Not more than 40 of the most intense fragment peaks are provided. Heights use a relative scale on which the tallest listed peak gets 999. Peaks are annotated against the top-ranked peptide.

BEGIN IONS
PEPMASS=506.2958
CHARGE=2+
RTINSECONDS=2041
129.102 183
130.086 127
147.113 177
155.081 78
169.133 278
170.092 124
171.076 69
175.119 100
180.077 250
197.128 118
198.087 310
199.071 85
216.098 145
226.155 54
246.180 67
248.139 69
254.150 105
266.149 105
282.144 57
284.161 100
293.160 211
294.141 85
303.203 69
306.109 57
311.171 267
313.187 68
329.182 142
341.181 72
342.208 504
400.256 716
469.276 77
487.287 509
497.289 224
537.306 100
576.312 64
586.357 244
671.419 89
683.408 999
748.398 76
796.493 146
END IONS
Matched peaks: y1+ (147.113); y2+ (246.180); y3+ (303.203); y4+ (400.256); y5+ (487.287); y6+ (586.357); y7+ (683.408); y7++ (342.208); y8+ (796.493); b2+ (216.098); b3+ (329.182); y1-H2O+ (129.102); y1-NH3+ (130.086); y5-H2O+ (469.276); b2-H2O+ (198.087); b2-NH3+ (199.071); b3-H2O+ (311.171); b8-H2O+ (748.398); parent-H2O++ (497.289); PG internal (155.081); PV-CO internal (169.133); PV internal (197.128); PGV internal (254.150); PVS-H2O internal (266.149); PVS internal (284.161); VSPG internal (341.181); PVSPGV internal (537.306)
Rank 1: QSLPVSPGVK
Probability correct: 0.99
PTMs: none
Elemental formula: C45H78N12O14
Mass error: +1.0 ppm
Share of listed intensity explained: 82%
Protein match: Pregnancy-specific beta-1-glycoprotein 9 (PSG9, Q00887)
Protein positions: 278-287
Protein's organism: Homo sapiens
Residues whose order the peaks leave open: Q1-S2

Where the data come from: Sample origin: Homo sapiens. Tandem mass spectra were obtained by HCD.